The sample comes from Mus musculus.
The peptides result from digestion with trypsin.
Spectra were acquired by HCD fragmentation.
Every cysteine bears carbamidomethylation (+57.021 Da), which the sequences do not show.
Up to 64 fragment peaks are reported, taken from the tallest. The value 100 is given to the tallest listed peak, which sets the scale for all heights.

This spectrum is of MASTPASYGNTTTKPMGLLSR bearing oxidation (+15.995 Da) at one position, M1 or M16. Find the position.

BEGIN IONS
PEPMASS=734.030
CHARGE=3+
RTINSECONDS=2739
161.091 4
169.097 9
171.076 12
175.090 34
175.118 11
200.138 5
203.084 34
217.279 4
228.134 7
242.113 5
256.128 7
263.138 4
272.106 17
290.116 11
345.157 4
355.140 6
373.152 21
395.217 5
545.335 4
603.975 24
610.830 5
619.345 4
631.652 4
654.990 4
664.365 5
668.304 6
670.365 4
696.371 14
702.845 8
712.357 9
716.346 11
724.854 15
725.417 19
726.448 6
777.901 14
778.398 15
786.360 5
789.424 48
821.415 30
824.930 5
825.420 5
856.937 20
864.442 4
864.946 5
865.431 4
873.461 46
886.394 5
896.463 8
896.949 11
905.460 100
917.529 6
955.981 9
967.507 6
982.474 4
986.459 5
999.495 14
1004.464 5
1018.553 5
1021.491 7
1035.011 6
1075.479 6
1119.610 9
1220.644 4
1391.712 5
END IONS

The signal assigned to b2 at 203.084, y7 at 789.424 and y17 2+ at 905.460 is compatible with M16 and not with M1. The site is M16: MASTPASYGNTTTKPM(ox)GLLSR.

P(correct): 99%
Assignments:
ion	m/z
internal-PA	169.097
a2	175.090
y1	175.118
b2	203.084
internal-PAS	256.128
b3-H2O	272.106
b3	290.116
b4-H2O	373.152
y7 2+	395.217
y5	545.335
y11 2+	610.830
y13-CH4SO 2+	664.365
y13 2+	696.371
y14 2+	777.901
y14 2+ isotope	778.398
y7	789.424
y15 2+	821.415
y16-CH4SO 2+	824.930
y16 2+	856.937
y17-CH4SO 2+	873.461
y17-H2O 2+	896.463
y17-NH3 2+	896.949
y17 2+	905.460
y8	917.529
y18 2+	955.981
y19 2+	999.495
b20-H2O 2+	1004.464
y9	1018.553
y20 2+	1035.011
y10	1119.610
y11	1220.644
y13	1391.712